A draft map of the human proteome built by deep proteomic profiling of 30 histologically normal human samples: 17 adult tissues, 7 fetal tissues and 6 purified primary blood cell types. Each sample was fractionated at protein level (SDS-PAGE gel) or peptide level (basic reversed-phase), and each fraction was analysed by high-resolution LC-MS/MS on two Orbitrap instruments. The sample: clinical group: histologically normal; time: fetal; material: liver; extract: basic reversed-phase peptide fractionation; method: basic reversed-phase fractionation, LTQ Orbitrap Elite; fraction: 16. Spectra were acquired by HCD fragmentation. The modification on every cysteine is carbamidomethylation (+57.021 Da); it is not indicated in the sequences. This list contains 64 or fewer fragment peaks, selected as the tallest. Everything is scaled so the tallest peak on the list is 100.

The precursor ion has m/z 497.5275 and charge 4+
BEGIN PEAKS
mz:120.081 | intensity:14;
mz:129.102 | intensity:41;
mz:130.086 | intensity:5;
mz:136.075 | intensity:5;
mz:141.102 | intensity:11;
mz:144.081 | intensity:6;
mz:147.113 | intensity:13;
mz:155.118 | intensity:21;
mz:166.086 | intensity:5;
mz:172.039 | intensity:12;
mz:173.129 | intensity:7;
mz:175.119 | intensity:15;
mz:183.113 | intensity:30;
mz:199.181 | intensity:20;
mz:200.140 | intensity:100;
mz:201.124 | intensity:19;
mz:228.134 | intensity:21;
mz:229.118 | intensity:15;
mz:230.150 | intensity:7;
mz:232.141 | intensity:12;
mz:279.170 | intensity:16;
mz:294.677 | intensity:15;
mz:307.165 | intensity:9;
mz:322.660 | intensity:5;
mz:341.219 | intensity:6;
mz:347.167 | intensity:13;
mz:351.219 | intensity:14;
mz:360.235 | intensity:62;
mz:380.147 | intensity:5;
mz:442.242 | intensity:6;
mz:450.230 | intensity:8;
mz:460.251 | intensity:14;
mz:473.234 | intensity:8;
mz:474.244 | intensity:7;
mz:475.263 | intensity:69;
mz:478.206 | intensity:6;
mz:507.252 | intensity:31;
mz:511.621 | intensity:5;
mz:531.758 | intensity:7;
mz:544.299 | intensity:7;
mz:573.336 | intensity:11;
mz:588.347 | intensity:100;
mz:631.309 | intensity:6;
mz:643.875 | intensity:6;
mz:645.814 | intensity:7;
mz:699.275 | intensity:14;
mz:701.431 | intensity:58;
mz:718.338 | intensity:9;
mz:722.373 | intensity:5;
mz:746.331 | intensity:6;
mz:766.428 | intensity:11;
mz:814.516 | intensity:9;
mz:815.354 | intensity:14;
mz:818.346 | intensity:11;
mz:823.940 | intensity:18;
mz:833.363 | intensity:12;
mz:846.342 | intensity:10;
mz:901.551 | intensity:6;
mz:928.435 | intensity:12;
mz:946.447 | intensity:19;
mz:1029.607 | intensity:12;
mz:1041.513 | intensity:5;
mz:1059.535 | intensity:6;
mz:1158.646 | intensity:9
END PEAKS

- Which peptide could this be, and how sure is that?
  NLIDSGTKEGASILLDGRK - confident, 99%

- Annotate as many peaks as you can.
    200.14 a2
  588.35 y5
  475.26 y4
  360.24 y3
  701.43 y6
  129.10 y1-H2O
  183.11 int. SI-H2O
  228.13 b2
  201.12 int. SI
  823.94 y16++
  229.12 int. ID
  294.68 y5++
  351.22 y6++
  147.11 y1
  1029.61 y10
  766.43 y15++
  1158.65 y11
  814.52 y7
  173.13 int. SI-CO
  230.15 int. TK
  442.24 int. LDGR
  901.55 y8
  341.22 b3
  643.88 y12++
  130.09 y1-NH3

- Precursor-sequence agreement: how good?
  Theory gives m/z 497.5259; the error is then +3.2 ppm.

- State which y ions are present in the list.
  y1, y3, y4, y5, y6, y7, y8, y10, y11, y12, y15 and y16.